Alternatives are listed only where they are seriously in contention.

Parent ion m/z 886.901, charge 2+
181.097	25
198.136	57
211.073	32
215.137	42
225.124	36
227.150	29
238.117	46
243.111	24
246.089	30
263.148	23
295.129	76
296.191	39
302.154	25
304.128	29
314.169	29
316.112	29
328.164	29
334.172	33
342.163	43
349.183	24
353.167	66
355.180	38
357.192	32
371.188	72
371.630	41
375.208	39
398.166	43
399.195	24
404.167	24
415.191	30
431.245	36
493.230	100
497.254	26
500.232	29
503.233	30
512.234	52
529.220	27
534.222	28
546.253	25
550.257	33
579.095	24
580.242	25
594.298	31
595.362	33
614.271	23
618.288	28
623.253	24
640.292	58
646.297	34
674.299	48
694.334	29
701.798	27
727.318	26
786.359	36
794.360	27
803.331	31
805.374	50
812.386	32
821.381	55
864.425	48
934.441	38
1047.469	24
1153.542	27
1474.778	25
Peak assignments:
m/z 295.129: y_2 +FE
m/z 493.230: y_4 +PT
m/z 550.257: y_5 +G
m/z 371.188: b_3 +ELQ
m/z 500.232: b_4 +E
m/z 821.381: b_7 +GTY
m/z 934.441: b_8 +I
m/z 225.124: b_2-H2O
m/z 640.292: b_6-H2O
m/z 1047.469: b_9-H2O
m/z 215.137: a_2
Peptide: ELQEGTYIMSAGPTFE (probable)
Modifications: none
Molecular formula: C78H117N17O28S
Calculated monoisotopic mass: 1771.7975 Da
Explained intensity: 25%
Bonds covered: 7 of 15
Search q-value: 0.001
From protein: Purine nucleoside phosphorylase (Pnp, P85973)
Protein positions: 186-201
Protein's organism: Rattus norvegicus
Observed mass: 1771.787 Da
Peptide ends: one end was not made by the enzyme

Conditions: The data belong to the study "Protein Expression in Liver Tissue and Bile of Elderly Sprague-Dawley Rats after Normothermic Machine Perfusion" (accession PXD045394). The sample analysed here came from Rattus norvegicus. Conditions of this sample: strain: Sprague-Dawley; material: liver tissue. The proteins underwent trypsin digestion. The instrument used was impact II.